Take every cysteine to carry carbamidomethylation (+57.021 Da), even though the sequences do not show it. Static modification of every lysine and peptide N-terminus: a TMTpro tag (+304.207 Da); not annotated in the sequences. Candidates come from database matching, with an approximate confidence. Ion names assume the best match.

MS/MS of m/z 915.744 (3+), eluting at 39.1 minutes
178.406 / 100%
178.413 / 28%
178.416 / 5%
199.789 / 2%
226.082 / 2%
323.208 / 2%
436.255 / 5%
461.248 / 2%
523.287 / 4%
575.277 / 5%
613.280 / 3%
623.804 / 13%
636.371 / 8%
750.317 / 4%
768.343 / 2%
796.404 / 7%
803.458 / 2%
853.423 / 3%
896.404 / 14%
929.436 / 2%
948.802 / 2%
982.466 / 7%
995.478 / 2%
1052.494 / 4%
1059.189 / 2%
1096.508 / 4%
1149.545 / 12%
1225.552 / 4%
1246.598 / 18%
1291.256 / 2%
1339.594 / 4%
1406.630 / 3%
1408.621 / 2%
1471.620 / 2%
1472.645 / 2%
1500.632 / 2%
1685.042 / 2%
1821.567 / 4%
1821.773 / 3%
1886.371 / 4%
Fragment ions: y4 at 461.25 | y6 at 768.34 | y8 at 896.40 | y9 at 995.48 | y10 at 1052.49 | y11 at 1149.55 | y11^2 at 575.28 | y12 at 1246.60 | y12^2 at 623.80 | y13 at 1406.63 | b1 at 436.26 | b2 at 523.29 | b3 at 636.37 | b4 at 796.40 | b5 at 853.42 | b6 at 982.47 | b7 at 1096.51 | b8 at 1225.55 | b9 at 1339.59
Best hit: MSICGENENCPPGVGACFGQTR (very high, 99%)
Modifications: only the fixed ones
Intensity explained: 40%
Bond coverage: 16 of 21
Species: Homo sapiens
Cleavage: one end was not made by the enzyme

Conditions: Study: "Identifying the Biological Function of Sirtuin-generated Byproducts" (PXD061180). The sample material stems from Homo sapiens. Sample details: strain: HCT116; material: cell lysate; extract: soluble fraction after 48-58 °C heat gradient; multiplexed treatments: water control, O-acetyl-ADP-ribose, ADP-ribose, nicotinamide, NAD, AMP (1 mM each). Cleavage enzyme: trypsin. MS instrument: Orbitrap Fusion Lumos | fragmentation: HCD.